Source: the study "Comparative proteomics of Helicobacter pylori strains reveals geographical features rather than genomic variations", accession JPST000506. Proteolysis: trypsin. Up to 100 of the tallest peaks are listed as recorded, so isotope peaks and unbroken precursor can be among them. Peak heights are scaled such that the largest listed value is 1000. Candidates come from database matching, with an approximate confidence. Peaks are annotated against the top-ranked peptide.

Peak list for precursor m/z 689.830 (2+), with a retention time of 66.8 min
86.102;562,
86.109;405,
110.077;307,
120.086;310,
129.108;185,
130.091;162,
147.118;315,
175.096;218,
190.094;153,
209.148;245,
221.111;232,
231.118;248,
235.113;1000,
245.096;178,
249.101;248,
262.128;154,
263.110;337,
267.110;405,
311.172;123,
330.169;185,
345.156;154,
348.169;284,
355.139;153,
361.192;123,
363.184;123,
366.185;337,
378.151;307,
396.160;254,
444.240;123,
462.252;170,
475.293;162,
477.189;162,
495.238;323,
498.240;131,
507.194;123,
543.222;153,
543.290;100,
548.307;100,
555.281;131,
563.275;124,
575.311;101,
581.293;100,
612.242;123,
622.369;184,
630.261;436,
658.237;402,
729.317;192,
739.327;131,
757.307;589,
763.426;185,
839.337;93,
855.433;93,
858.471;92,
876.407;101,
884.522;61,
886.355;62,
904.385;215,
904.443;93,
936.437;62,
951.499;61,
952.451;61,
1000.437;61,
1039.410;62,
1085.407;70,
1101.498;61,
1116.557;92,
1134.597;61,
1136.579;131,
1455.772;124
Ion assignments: 147.118 y1 +K; 475.293 y4 +NTI; 622.369 y5 +F; 858.471 y7 +HV; 1116.557 y9 +EE; 263.110 b2 +DF; 658.237 b5 +EEH; 757.307 b6 +V; 904.385 b7 +F; 130.091 y1-NH3; 245.096 b2-H2O; 739.327 b6-H2O; 886.355 b7-H2O; 1000.437 b8-H2O; 1101.498 b9-H2O; 235.113 a2; 630.261 a5; 729.317 a6; 361.192 VFN internal; 498.240 HVFN internal; 543.222 FEEH internal
Possible peptides: {"DFEEHVFNTIK": "very strong"}
Modified residues: none | Molecular formula: C63H91N15O20 | Theoretical neutral mass: 1377.6565 Da | Share of listed intensity explained: 37% | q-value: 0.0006